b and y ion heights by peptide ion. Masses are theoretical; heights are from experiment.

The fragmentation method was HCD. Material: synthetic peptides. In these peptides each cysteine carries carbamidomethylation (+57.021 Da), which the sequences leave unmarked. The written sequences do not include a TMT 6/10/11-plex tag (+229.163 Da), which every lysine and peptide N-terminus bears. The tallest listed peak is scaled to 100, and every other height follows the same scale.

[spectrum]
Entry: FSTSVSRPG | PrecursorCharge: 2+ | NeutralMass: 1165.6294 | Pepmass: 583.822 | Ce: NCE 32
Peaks
173.092[33%] "y2"
377.239[13%] "b1"
497.780[100%] "b7(2+)"
546.306[7%] "b8(2+)"
652.350[20%] "b4"
703.373[7%] "y7"
751.419[20%] "b5"
790.405[33%] "y8"
838.451[13%] "b6"

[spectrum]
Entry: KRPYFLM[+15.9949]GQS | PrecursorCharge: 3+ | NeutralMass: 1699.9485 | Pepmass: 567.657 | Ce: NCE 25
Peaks
106.050[19%] "y1"
234.108[10%] "y2"
291.130[10%] "y3"
372.268[3%] "b2(2+)"
438.165[6%] "y4"
575.860[10%] "b5(2+)"
632.403[39%] "b6(2+)"
705.920[100%] "b7(2+)"
734.431[77%] "b8(2+)"
798.460[84%] "b9(2+)"

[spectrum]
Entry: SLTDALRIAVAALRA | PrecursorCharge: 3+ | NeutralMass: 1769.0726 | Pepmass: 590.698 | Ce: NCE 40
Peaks
359.240[1%] "y3"
430.277[3%] "y4"
470.806[2%] "y9(2+)"
493.795[5%] "b7(2+)"
501.314[12%] "y5"
527.348[100%] "y10(2+)"
585.856[3%] "b9(2+)"
600.383[8%] "y6"
635.390[5%] "b10(2+)"
670.904[9%] "y13(2+)"
671.420[16%] "y7"
706.427[11%] "b12(2+)"
717.398[55%] "b5"
762.969[3%] "b13(2+)"
784.504[12%] "y8"
830.482[2%] "b6"

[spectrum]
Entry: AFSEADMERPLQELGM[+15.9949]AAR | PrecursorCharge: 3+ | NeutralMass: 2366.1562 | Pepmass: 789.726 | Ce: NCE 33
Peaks
175.119[29%] "y1"
301.207[29%] "b1"
633.803[57%] "b9(2+)"
664.350[14%] "b4"
759.382[100%] "y13(2+)"
850.414[86%] "b6"
852.414[14%] "y15(2+)"
867.422[29%] "b13(2+)"

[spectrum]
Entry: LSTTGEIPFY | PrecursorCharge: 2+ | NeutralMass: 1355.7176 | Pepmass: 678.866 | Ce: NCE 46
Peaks
182.081[17%] "y1"
329.150[31%] "y2"
343.254[60%] "b1"
426.202[5%] "y3"
430.286[33%] "b2"
531.334[29%] "b3"
632.382[31%] "b4"
689.403[71%] "b5"
818.446[100%] "b6"
931.530[5%] "b7"

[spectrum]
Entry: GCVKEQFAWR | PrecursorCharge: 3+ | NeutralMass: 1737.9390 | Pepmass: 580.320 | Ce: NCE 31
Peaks
175.119[49%] "y1"
287.192[4%] "b1"
361.198[3%] "y2"
432.235[4%] "y3"
447.222[4%] "b2"
452.278[17%] "b4(2+)"
516.799[28%] "b5(2+)"
546.291[3%] "b3"
579.304[5%] "y4"
580.829[97%] "b6(2+)"
597.335[5%] "y7(2+)"
646.869[5%] "y8(2+)"
654.363[49%] "b7(2+)"
689.881[100%] "b8(2+)"
707.362[16%] "y5"
726.885[5%] "y9(2+)"
782.921[40%] "b9(2+)"
836.405[5%] "y6"

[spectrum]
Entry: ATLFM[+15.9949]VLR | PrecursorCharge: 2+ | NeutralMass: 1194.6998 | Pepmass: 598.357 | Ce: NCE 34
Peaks
175.119[100%] "y1"
288.203[12%] "y2"
301.207[43%] "b1"
387.271[10%] "y3"
402.255[20%] "b2"
515.339[36%] "b3"
662.407[47%] "b4"
809.443[26%] "b5"
895.507[6%] "y7"
908.511[16%] "b6"
1021.595[8%] "b7"

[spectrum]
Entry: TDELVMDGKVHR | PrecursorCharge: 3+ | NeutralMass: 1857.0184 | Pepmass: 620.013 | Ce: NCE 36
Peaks
175.119[71%] "y1"
312.178[6%] "y2"
331.218[6%] "b1"
411.246[3%] "y3"
413.266[100%] "y5(2+)"
446.245[17%] "b2"
470.780[4%] "y6(2+)"
536.300[6%] "y7(2+)"
575.287[22%] "b3"
585.834[7%] "y8(2+)"
642.376[9%] "y9(2+)"
688.371[21%] "b4"
706.898[14%] "y10(2+)"
724.397[16%] "b9(2+)"
773.931[16%] "b10(2+)"
787.440[14%] "b5"
825.526[10%] "y5"
842.461[22%] "b11(2+)"
940.553[5%] "y6"
1033.507[23%] "b7"
1071.593[5%] "y7"
1170.661[4%] "y8"

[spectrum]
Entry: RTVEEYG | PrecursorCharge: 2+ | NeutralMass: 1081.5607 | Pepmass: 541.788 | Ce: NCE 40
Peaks
239.103[35%] "y2"
358.219[60%] "b4(2+)"
386.271[5%] "b1"
422.740[100%] "b5(2+)"
487.319[2%] "b2"
504.272[16%] "b6(2+)"
586.387[4%] "b3"
715.430[20%] "b4"
844.473[25%] "b5"

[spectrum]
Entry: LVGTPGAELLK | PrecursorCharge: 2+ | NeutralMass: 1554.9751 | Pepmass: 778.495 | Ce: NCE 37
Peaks
343.254[85%] "b1"
376.276[55%] "y1"
442.323[44%] "b2"
478.803[5%] "y7(2+)"
489.360[30%] "y2"
499.344[38%] "b3"
600.392[66%] "b4"
602.444[28%] "y3"
731.486[15%] "y4"
754.466[5%] "b6"
802.524[9%] "y5"
825.503[9%] "b7"
859.545[9%] "y6"
954.546[23%] "b8"
956.598[100%] "y7"
1057.646[10%] "y8"
1067.630[15%] "b9"
1114.667[39%] "y9"
1180.714[11%] "b10"
1213.735[29%] "y10"

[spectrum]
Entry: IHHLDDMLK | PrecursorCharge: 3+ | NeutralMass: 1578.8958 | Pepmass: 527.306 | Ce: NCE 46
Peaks
240.660[2%] "b2(2+)"
309.190[13%] "b3(2+)"
343.254[72%] "b1"
365.732[3%] "b4(2+)"
376.276[36%] "y1"
423.245[6%] "b5(2+)"
480.313[100%] "b2"
480.759[9%] "b6(2+)"
489.360[15%] "y2"
617.372[9%] "b3"
620.400[10%] "y3"
735.427[6%] "y4"
850.454[5%] "y5"
960.510[1%] "b6"
963.538[2%] "y6"

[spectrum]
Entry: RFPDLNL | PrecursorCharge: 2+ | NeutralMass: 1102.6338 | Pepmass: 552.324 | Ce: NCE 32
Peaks
132.102[3%] "y1"
246.145[7%] "y2"
373.213[100%] "b4(2+)"
386.271[7%] "b1"
429.755[10%] "b5(2+)"
486.777[47%] "b6(2+)"
533.340[4%] "b2"
718.377[3%] "y6"
745.419[16%] "b4"
858.503[8%] "b5"
972.546[8%] "b6"

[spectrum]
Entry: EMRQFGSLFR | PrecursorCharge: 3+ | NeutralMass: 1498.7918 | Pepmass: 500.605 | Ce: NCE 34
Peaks
175.119[77%] "y1"
322.187[10%] "y2"
323.681[43%] "b3(2+)"
359.213[39%] "b1"
387.710[10%] "b4(2+)"
435.271[11%] "y3"
461.244[5%] "b5(2+)"
489.755[6%] "b6(2+)"
490.253[24%] "b2"
522.303[22%] "y4"
533.271[54%] "b7(2+)"
571.300[85%] "y9(2+)"
579.325[71%] "y5"
589.813[100%] "b8(2+)"
646.354[11%] "b3"
663.347[51%] "b9(2+)"
726.393[26%] "y6"
854.452[24%] "y7"
1065.535[5%] "b7"